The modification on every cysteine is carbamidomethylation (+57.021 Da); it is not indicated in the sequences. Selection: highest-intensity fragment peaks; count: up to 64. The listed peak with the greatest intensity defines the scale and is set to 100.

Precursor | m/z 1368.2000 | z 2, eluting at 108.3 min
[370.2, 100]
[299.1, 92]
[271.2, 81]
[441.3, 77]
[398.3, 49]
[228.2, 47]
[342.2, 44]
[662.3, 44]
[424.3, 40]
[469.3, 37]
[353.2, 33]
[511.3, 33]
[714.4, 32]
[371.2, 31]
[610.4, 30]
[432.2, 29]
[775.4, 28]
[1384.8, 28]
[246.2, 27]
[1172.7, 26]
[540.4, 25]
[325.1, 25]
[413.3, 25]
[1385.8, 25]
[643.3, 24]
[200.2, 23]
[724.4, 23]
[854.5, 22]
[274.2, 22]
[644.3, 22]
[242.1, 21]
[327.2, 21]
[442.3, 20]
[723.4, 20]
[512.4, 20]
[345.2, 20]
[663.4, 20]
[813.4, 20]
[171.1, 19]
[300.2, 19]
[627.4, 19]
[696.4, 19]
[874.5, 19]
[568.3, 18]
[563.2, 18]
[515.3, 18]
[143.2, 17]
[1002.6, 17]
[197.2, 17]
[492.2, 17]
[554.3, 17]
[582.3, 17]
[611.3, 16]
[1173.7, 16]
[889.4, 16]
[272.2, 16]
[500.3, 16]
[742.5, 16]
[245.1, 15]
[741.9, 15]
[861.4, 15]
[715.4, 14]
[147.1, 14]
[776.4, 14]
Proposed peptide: VAGAVAASDAFFPFPDGLQVLTEADVK, near certain, 99%
Elemental formula: C126H191N29O39 | Precursor error: +0.0 ppm | Explained intensity: 57% | Cleavages seen: 17 of 26 | Protein match: Bifunctional purine biosynthesis protein PurH (purH, I7GFE4) | Position in protein: 466-492 | Protein's organism: Mycolicibacterium smegmatis | Stretches of unproven order: V1-A2, G3-A4, F11-F14, P15-D16, G17-L18, T22-E23, A24-D25
Fragment matches: a2 = 143.2; y1 = 147.1; b2 = 171.1; a3 = 200.2; b3 or y2-H2O = 228.2; y2 = 246.2; a4 = 271.2; b4 = 299.1; a5 = 370.2; b5 = 398.3; y4 = 432.2; a6 = 441.3; b6 = 469.3; b7 = 540.4; b8 = 627.4; y6 = 662.3; y6 isotope = 663.4; a9 = 714.4; b9-H2O = 724.4; b9 = 742.5; y7 = 775.4; y7 isotope = 776.4; b10 = 813.4; y8 = 874.5; y9 = 1002.6; y11 = 1172.7; y11 isotope = 1173.7; y13 = 1384.8; y13 isotope = 1385.8

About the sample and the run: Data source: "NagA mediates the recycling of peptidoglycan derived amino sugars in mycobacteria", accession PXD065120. Origin (species): Mycolicibacterium smegmatis. Experimental condition: material: whole cells; medium: Middlebrook 7H9; time: mid-exponential phase (OD600 0.8); genotype: wild type. Digestion enzyme: trypsin. Spectrometer: Orbitrap Fusion. Fragment masses are of low resolution, good to about 0.5 m/z.